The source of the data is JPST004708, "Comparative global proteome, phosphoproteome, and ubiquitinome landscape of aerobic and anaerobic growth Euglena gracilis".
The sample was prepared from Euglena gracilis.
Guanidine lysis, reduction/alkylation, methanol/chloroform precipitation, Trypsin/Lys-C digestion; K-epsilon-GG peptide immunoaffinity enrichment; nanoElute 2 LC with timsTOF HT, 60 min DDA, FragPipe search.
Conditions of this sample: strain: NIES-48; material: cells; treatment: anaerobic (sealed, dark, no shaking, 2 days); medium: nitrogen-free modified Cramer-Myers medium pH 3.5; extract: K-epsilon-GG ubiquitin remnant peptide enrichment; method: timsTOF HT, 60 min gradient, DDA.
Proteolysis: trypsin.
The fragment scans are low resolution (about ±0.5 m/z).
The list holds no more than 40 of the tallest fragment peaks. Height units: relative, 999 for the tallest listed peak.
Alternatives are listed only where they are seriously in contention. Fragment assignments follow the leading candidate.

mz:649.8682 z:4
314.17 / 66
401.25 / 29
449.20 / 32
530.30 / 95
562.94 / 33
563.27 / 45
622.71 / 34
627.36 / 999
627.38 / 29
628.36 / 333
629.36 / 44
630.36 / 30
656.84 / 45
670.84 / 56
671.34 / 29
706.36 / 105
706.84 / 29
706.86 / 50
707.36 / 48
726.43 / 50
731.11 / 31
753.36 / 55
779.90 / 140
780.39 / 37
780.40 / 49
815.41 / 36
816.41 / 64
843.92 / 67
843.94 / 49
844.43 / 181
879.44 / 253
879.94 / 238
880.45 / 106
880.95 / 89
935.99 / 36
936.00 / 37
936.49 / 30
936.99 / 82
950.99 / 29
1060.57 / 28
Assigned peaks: 401.25 is y3 +LLR, 530.30 is y4 +E, 627.36 is y5 +P, 314.17 is y5++, 726.43 is y6 +V, 670.84 is b12++, 706.36 is b13++ +A, 779.90 is b14++ +F, 815.41 is b15++ +A, 844.43 is b16++ +G, 879.44 is b17++ +A, 936.00 is b18++ +L
Plausible peptides:
* VSEVFHGRLAMLAFAGALVPELLR (90%)
Chemical formula: C120H194N32O30S | Intensity explained: 54% | Bonds covered: 10 of 23 | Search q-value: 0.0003 | Protein match: Chloroplast light-harvesting complex I protein (Lhca9, A8HPE0) | Order not shown by the fragments: V1-L12, L22-R24